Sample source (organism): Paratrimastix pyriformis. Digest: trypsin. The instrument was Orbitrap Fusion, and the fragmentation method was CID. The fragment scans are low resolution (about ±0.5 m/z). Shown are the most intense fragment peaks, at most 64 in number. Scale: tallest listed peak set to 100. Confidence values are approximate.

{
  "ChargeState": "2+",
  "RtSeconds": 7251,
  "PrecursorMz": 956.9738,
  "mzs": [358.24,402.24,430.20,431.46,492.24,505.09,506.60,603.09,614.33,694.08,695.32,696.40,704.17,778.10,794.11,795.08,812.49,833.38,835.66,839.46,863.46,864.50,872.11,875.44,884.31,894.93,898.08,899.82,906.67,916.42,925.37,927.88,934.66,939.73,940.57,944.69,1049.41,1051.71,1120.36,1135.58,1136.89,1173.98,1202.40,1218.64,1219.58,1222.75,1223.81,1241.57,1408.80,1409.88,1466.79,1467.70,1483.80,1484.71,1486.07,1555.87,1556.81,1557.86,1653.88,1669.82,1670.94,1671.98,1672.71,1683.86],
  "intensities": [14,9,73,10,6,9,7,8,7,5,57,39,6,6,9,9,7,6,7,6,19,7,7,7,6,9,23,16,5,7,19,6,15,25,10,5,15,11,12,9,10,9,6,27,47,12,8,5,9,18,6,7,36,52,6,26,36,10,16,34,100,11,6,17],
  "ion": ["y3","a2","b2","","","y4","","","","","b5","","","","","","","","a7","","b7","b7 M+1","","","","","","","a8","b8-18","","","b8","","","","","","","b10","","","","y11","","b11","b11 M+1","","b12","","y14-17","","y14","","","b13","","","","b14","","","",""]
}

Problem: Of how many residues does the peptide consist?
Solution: 16 residues in total.

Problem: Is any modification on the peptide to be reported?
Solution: Yes, namely a TMT 6/10/11-plex tag on the N-terminus.

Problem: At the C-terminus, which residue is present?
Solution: Q = glutamine.

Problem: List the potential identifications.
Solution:
  [+229.1629]-AEPPAPAANSSWFNPQ (99%)

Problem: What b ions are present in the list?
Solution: b2, b5, b7, b8, b10, b11, b12, b13 and b14.

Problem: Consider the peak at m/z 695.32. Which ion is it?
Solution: It is b5 at m/z 695.32: the first 5 residues (AEPPA), charge 1+.

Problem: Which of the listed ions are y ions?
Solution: y3, y4, y11 and y14.

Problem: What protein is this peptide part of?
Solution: DUF4203 domain-containing protein (PAPYR_6830, A0ABQ8UGZ8), residues 266 to 281.